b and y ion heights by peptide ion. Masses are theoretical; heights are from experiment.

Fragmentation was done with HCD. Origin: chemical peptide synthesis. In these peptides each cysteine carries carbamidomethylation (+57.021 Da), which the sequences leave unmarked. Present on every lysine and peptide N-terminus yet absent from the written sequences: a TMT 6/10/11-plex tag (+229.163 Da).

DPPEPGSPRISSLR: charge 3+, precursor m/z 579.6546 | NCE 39
<pre>
(175.119 0.24) y1
(288.203 0.01) y2
(345.197 0.65) b1
(375.235 0.03) y3
(414.756 0.06) y7++
(442.250 0.19) b2
(462.267 0.04) y4
(535.309 0.75) y10++
(575.351 0.05) y5
(581.806 0.01) b9++
(599.831 0.02) y11++
(648.357 0.10) y12++
(668.345 0.34) b4
(681.864 0.06) b11++
(696.883 1.00) y13++
(725.380 0.05) b12++
(781.922 0.02) b13++
(822.419 0.02) b6
(909.452 0.01) b7
(1069.611 0.01) y10
</pre>

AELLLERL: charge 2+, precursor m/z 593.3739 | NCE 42
<pre>
(132.102 0.04) y1
(288.203 0.33) y2
(301.207 0.20) b1
(417.246 0.09) y3
(430.250 0.54) b2
(527.827 0.10) b7++
(530.330 0.11) y4
(543.334 0.88) b3
(643.414 0.18) y5
(656.418 1.00) b4
(756.498 0.14) y6
(769.502 0.30) b5
(885.540 0.07) y7
(898.545 0.17) b6
</pre>

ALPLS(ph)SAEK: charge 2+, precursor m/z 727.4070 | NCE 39
<pre>
(301.207 1.00) b1
(376.276 0.38) y1
(414.291 0.59) b2
(505.318 0.10) y2
(511.344 0.03) b3
(576.355 0.07) y3
(624.428 0.04) b4
(663.387 0.09) y4
</pre>

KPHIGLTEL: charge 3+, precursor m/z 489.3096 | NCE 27
<pre>
(132.102 0.35) y1
(261.145 0.07) y2
(294.218 0.03) b1++
(362.192 0.09) y3
(411.274 0.39) b3++
(467.816 0.32) b4++
(496.326 0.45) b5++
(552.868 0.80) b6++
(587.428 0.05) b1
(603.392 0.68) b7++
(645.382 0.02) y6
(667.913 1.00) b8++
</pre>

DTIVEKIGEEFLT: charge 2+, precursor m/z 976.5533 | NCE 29
<pre>
(345.197 0.13) b1
(446.245 0.06) b2
(559.329 0.08) b3
(572.853 0.14) b6++
(629.395 0.25) b7++
(657.905 0.09) b8++
(658.397 0.10) b4
(722.427 0.26) b9++
(786.948 0.46) b10++
(787.440 0.32) b5
(860.482 0.73) b11++
(917.024 1.00) b12++
(1144.698 0.04) b6
(1165.667 0.07) y8
(1294.709 0.05) y9
(1393.778 0.05) y10
(1607.909 0.04) y12
</pre>

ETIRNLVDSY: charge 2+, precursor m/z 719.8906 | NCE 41
<pre>
(182.081 0.26) y1
(269.113 0.17) y2
(359.213 0.20) b1
(422.248 0.31) b5++
(460.260 0.39) b2
(478.790 0.18) b6++
(528.324 0.14) b7++
(573.345 0.38) b3
(585.838 1.00) b8++
(629.354 0.07) b9++
(729.446 0.06) b4
(843.489 0.06) b5
(866.437 0.04) y7
(956.573 0.04) b6
(979.521 0.04) y8
(1055.641 0.02) b7
(1080.568 0.12) y9
(1170.668 0.04) b8
</pre>

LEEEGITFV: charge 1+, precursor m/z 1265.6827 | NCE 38
<pre>
(265.155 0.02) y2
(343.254 0.45) b1
(472.297 0.58) b2
(601.339 0.50) b3
(730.382 0.55) b4
(787.404 1.00) b5
(900.488 0.22) b6
(1001.535 0.09) b7
(1148.604 0.02) b8
</pre>

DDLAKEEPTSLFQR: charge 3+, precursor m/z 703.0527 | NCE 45
<pre>
(175.119 0.81) y1
(303.178 0.12) y2
(345.197 0.57) b1
(450.246 0.07) y3
(460.224 1.00) b2
(501.305 0.18) b5++
(563.330 0.06) y4
(565.827 0.22) b6++
(573.308 0.30) b3
(630.348 0.31) b7++
(644.345 0.23) b4
(650.362 0.06) y5
(678.874 0.04) b8++
(729.398 0.07) b9++
(732.406 0.02) y10++
(751.410 0.03) y6
(767.925 0.02) y11++
(772.914 0.03) b10++
(824.467 0.02) y12++
(829.456 0.02) b11++
(848.462 0.28) y7
(977.505 0.08) y8
(1106.548 0.06) y9
(1259.688 0.02) b7
</pre>

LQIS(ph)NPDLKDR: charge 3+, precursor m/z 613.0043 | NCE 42
<pre>
(175.119 1.00) y1
(290.146 0.06) y2
(324.206 0.03) y3++
(343.254 0.48) b1
(380.748 0.93) y4++
(438.261 0.02) y5++
(471.313 0.49) b2
(486.787 0.15) y6++
(543.809 0.04) y7++
(584.397 0.08) b3
(647.404 0.04) y3
(760.488 0.10) y4
(875.515 0.02) y5
(972.568 0.08) y6
</pre>

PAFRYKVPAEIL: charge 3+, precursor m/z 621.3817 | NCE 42
<pre>
(132.102 0.57) y1
(245.186 0.36) y2
(351.218 0.27) b4++
(398.260 0.48) b2
(542.318 0.14) y5
(545.328 0.27) b3
(611.379 0.34) b6++
(659.408 0.18) y9++
(660.913 0.39) b7++
(701.430 0.09) b4
(709.440 0.25) b8++
(744.958 0.57) b9++
(809.479 1.00) b10++
(864.493 0.09) b5
(1161.708 0.07) y8
</pre>

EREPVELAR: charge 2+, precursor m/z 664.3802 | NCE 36
<pre>
(175.119 1.00) y1
(246.156 0.04) y2
(359.240 0.42) y3
(485.264 0.76) b6++
(515.314 0.19) b2
(541.806 0.22) b7++
(577.324 0.31) b8++
(644.357 0.23) b3
(684.404 0.57) y6
(813.446 0.23) y7
(969.520 0.50) b6
(1082.604 0.13) b7
(1153.641 0.55) b8
</pre>

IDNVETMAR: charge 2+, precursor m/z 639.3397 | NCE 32
<pre>
(175.119 1.00) y1
(246.156 0.07) y2
(343.254 0.36) b1
(377.197 0.07) y3
(458.281 1.00) b2
(478.244 0.58) y4
(572.324 0.24) b3
(671.393 0.38) b4
(706.355 0.10) y6
(800.435 0.65) b5
(820.398 0.71) y7
(901.483 0.38) b6
(935.425 0.42) y8
(1032.523 0.21) b7
(1103.560 0.23) b8
</pre>

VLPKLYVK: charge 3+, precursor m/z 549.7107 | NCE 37
<pre>
(329.239 0.53) b1
(376.276 0.26) y1
(442.323 0.44) b2
(448.820 0.16) b4++
(475.344 0.19) y2
(505.362 0.12) b5++
(554.878 0.04) y5++
(586.894 0.19) b6++
(603.405 1.00) y6++
(636.428 0.15) b7++
(638.407 0.20) y3
(659.947 0.51) y7++
(751.492 0.13) y4
(1205.802 0.03) y6
</pre>